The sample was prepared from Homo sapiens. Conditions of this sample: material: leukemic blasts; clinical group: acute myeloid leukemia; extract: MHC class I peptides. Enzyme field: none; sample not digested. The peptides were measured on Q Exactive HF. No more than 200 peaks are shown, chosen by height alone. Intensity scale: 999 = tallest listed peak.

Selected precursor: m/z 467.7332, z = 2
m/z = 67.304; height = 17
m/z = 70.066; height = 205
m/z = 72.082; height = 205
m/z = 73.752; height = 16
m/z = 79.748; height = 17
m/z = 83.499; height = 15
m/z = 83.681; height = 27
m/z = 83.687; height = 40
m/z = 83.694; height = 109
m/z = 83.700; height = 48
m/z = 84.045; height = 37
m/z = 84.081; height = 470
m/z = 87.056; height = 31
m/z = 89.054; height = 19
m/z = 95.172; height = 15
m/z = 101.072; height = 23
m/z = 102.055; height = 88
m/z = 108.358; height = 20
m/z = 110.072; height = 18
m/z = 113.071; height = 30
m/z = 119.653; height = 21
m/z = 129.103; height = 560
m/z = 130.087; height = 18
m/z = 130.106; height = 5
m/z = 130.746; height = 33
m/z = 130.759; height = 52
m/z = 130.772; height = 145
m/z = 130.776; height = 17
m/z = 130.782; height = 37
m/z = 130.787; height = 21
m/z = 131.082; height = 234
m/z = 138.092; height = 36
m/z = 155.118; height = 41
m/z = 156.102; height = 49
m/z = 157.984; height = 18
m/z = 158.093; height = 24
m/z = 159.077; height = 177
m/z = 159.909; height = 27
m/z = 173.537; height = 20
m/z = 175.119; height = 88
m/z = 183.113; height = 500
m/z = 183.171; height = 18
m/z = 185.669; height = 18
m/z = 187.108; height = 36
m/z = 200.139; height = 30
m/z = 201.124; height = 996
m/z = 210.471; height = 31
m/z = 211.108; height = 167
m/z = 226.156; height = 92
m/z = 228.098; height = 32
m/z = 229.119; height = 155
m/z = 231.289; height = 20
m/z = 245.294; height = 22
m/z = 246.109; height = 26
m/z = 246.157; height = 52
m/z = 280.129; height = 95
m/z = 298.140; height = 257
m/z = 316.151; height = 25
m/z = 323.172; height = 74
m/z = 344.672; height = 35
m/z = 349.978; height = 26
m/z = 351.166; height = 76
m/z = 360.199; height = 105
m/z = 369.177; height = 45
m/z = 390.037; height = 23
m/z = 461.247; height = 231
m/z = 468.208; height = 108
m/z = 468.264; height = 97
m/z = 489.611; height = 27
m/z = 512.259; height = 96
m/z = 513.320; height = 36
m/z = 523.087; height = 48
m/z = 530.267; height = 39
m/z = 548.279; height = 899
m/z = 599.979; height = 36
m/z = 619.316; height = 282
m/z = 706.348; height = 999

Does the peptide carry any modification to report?
None.

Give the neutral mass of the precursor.
The calculation (m/z − 1.00728) × 2 returns 933.452 Da.

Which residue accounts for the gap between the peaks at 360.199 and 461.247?
Gap of 101.048 observed, consistent with residue mass 101.048 for threonine (T).

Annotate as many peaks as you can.
- 175.119: y1
- 246.157: y2
- 360.199: y3
- 461.247: y4
- 548.279: y5
- 619.316: y6
- 706.348: y7
- 229.119: b2
- 316.151: b3
- 158.093: y1-NH3
- 530.267: y5-H2O
- 344.672: y7-H2O^2+
- 211.108: b2-H2O
- 298.140: b3-H2O
- 369.177: b4-H2O
- 102.055: a1
- 201.124: a2
- 131.082: SA-CO internal
- 159.077: SA internal
- 187.108: VS internal
- 228.098: SAS-H2O internal
- 246.109: SAS internal
- 72.082: immonium V
- 84.045: immonium E-H2O
- 87.056: immonium N

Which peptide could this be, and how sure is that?
EVSASTNAR, almost certain

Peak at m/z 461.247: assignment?
The identity of the m/z 461.247 peak is y4: the last 4 residues (TNAR), charge 1+.

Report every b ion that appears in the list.
b2 and b3.